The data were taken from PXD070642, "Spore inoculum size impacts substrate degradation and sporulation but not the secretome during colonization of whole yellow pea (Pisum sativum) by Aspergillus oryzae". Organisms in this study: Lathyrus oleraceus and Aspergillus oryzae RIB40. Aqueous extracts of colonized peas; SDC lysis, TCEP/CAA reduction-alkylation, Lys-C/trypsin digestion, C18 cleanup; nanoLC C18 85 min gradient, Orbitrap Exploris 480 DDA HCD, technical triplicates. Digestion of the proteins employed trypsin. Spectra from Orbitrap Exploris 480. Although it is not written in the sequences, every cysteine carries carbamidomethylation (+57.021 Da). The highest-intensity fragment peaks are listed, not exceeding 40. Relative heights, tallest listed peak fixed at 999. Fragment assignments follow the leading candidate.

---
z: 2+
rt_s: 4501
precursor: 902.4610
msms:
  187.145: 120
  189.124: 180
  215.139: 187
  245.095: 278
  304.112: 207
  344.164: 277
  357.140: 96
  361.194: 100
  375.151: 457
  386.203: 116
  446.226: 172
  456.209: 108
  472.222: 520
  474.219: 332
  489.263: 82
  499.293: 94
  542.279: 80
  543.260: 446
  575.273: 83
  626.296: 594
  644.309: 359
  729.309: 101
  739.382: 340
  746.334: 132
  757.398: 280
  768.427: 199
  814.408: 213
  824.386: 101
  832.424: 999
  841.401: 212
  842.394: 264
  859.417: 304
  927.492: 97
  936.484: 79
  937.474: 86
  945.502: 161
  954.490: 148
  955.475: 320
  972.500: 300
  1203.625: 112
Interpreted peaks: y2 (189.124), y5 (489.263), y8 (832.424), y9 (945.502), b3 (304.112), b4 (375.151), b5 (474.219), b6 (575.273), b8 (746.334), b9 (859.417), b10 (972.500), y8-CH4SO (768.427), y8-H2O (814.408), y9-H2O (927.492), b4-H2O (357.140), b5-H2O (456.209), b8-NH3 (729.309), b9-H2O (841.401), b9-NH3 (842.394), b10-H2O (954.490), b10-NH3 (955.475), a5 (446.226), int. TL-CO (187.145), int. TL (215.139), int. PM[Oxidation] (245.095), int. PM[Oxidation]V (344.164), int. AVTN (386.203), int. PM[Oxidation]VQ (472.222), int. PM[Oxidation]VQA (543.260), int. PM[Oxidation]VQAT (644.309)
Best candidate: STDAVTNGLIPM[Oxidation]VQATLG
Reliability: very strong
Alternative assignments: n/a
Mass error: -0.5 ppm; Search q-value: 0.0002; Precursor neutral mass: 1802.907 Da